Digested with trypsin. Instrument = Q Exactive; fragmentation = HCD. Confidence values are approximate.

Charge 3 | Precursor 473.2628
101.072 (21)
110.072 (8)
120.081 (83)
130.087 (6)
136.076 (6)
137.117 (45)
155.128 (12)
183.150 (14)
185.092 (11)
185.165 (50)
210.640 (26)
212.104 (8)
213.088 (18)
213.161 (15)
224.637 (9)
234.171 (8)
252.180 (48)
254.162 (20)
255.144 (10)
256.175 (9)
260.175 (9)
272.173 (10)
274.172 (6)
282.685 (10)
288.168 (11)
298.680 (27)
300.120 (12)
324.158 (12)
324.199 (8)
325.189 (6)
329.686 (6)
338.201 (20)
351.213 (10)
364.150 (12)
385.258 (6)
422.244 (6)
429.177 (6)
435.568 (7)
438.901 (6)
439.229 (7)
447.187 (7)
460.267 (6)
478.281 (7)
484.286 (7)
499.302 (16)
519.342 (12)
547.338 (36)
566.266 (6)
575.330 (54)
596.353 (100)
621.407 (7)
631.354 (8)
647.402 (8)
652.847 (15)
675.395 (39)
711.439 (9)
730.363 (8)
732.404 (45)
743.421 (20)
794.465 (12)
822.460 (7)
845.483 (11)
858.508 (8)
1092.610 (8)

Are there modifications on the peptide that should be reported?
Yes: a heavy SILAC label on K7 and a heavy SILAC label on K12.

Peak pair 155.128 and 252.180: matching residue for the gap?
The gap comes to 97.052. The residue that fits is proline (P), residue mass 97.053.

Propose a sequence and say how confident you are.
- LPDSFFK(+8)PPEPK(+8) | 0.99

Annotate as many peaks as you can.
155.13  y_1
252.18  y_2
478.28  y_4
575.33  y_5
288.17  y_5++
711.44  y_6
858.51  y_7
1092.61  y_9
652.85  y_11++
435.57  y_11+++
137.12  y_1-H2O
234.17  y_2-H2O
460.27  y_4-H2O
183.15  a_2
300.12  PDS internal
324.16  PPE internal
447.19  PDSF internal
730.36  PDSFFK(+8) internal
120.08  imm(F)